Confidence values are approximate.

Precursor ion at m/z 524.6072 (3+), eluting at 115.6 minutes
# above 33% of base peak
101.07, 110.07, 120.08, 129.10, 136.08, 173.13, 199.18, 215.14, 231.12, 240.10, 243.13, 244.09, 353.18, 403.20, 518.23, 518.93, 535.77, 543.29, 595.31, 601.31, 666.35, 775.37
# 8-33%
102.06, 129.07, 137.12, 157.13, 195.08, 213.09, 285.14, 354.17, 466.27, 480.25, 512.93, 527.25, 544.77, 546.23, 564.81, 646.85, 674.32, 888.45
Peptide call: QELLEALTKHFQD
Certainty: almost certain
Elemental formula: C70H110N18O23
Calculated monoisotopic mass: 1570.7991 Da
Precursor error: +0.4 ppm
Backbone bonds with an ion: 7 of 12
From protein: X-ray repair cross-complementing protein 6 (XRCC6, P12956)
Position in protein: 597-609
Peaks accounted for:
y4 546.23
y5 674.32
y6 775.37
y7 888.45
y8++ 480.25
y9++ 544.77
y10++ 601.31
y2-H2O 244.09
y9-H2O++ 535.77
b2-H2O 240.10
b3-H2O 353.18
b3-NH3 354.17
b4-H2O 466.27
b5-H2O 595.31
b6-H2O 666.35
b11-H2O++ 646.85
a1 101.07
prec-NH3+++ 518.93
int LT 215.14
int EL 243.13
int HF 285.14
immonium E 102.06
immonium H 110.07
immonium F 120.08

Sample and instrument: The origin of the sample is Homo sapiens. Spectra were acquired by HCD fragmentation.